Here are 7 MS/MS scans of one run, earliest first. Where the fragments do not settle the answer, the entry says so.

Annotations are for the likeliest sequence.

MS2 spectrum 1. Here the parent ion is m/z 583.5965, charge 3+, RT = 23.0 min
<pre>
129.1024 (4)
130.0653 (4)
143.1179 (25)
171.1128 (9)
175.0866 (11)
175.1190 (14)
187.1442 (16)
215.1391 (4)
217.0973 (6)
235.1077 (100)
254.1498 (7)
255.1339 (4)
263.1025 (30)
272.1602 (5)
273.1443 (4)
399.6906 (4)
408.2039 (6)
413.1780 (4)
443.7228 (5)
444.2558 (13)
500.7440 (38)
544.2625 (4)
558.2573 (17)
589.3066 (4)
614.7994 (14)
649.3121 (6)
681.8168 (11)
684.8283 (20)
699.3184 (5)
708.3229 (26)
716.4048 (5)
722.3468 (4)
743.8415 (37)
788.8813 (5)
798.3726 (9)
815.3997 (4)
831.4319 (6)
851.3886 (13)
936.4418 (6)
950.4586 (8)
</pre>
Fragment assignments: no assignments
Ranking: no reliable match
Some peaks fit a peptide that may have been co-isolated: GITISTSHVEYDTPAR/3 at m/z 582.96, with b2 171.1128, y1 175.1190, b3 272.1602, y4 444.2558, y6 722.3468, y7 851.3886, y8 950.4586

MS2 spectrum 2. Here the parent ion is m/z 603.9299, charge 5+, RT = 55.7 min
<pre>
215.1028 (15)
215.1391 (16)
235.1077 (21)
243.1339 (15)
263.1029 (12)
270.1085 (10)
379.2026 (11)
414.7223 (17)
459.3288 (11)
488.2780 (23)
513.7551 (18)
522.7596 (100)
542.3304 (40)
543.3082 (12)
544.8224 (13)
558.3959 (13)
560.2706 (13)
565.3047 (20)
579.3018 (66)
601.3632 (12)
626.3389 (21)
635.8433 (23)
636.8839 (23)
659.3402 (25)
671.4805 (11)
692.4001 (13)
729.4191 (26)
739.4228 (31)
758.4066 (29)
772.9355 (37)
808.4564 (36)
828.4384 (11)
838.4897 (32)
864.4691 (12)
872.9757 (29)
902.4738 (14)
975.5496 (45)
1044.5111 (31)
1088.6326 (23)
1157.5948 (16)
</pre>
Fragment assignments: no assignments
Ranking: unidentified

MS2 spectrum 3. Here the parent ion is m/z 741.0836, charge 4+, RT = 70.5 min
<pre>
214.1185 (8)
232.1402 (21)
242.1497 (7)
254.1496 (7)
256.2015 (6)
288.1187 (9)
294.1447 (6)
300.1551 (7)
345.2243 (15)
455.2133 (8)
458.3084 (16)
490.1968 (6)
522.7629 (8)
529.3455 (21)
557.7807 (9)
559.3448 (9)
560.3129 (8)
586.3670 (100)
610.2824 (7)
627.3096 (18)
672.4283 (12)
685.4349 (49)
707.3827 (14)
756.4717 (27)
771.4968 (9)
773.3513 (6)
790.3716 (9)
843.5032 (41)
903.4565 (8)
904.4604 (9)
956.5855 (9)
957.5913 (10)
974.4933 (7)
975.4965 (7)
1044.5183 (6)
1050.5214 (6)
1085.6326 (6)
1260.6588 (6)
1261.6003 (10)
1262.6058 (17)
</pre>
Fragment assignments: no assignments
Ranking: no confident match

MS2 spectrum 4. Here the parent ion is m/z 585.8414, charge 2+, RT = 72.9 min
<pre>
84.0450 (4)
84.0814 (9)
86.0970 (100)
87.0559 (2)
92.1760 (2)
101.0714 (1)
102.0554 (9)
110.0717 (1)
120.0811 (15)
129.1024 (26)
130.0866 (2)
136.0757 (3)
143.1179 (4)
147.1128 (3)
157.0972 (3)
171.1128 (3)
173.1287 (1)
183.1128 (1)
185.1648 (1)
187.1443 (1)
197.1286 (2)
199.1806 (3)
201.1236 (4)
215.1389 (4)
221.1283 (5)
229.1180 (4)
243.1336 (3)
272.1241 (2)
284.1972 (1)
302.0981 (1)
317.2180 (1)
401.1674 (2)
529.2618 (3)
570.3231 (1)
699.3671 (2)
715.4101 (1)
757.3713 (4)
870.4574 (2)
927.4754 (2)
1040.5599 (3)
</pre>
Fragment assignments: no assignments
Ranking: unassigned

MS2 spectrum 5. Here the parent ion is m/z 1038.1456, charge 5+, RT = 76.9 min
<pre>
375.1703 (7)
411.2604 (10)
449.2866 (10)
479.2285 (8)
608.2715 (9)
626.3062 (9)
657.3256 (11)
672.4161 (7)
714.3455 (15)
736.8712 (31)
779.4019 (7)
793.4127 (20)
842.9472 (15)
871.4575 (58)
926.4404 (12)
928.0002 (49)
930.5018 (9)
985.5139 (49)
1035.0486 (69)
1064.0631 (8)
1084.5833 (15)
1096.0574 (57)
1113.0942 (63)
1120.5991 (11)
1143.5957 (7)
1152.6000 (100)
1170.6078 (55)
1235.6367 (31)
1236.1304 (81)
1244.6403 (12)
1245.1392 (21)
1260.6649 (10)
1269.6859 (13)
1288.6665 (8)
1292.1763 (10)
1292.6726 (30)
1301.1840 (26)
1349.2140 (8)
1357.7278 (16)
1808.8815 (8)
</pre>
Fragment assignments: no assignments
Ranking: no peptide assigned

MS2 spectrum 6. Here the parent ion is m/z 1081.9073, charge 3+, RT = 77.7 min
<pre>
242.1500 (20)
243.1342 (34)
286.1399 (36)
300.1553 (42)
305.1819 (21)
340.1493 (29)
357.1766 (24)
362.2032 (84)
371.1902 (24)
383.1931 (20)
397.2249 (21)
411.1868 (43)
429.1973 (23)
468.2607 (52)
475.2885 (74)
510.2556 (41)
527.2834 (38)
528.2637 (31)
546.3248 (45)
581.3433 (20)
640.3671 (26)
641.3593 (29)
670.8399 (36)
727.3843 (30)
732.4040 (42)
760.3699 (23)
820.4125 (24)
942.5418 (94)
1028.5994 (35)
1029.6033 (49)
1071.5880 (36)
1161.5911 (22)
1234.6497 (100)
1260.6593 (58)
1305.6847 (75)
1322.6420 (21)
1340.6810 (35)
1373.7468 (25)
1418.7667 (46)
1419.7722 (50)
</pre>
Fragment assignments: no assignments
Ranking: unknown
Some peaks fit a peptide that may have been co-isolated: QLDAVINTQGVEALEGAIIAYEPIWAIGTGK/3 at m/z 1080.91, with b2 242.1500, y3 305.1819, b3 357.1766, y4 362.2032, y5 475.2885, b5 527.2834, y6 546.3248, b6 640.3671, y7 732.4040, y9 942.5418, y10 1071.5880, y11 1234.6497, y12 1305.6847, y13 1418.7667

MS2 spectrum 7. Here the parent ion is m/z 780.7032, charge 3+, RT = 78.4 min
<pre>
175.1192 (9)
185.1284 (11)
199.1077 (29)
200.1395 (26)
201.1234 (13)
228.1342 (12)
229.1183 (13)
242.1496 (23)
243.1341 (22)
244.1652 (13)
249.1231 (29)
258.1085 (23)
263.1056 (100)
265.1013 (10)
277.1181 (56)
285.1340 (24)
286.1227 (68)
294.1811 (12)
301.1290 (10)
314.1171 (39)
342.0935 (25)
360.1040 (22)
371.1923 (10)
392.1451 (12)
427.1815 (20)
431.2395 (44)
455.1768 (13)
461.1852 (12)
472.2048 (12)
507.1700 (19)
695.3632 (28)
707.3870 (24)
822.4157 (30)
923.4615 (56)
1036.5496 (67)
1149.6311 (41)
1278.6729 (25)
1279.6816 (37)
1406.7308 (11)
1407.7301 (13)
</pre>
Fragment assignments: no assignments
Ranking: no confident match

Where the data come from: The analysed material came from Aliivibrio salmonicida LFI1238. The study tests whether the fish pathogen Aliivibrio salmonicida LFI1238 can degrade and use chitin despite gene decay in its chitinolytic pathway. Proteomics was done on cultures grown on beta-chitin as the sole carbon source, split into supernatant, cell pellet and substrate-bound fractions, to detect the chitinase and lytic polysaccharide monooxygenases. Experimental condition: strain: LFI1238; medium: minimal medium with 1% beta-chitin as sole carbon source; time: mid-exponential phase. The protease here was trypsin. Peptides were fragmented with HCD and the spectra were recorded on Q Exactive.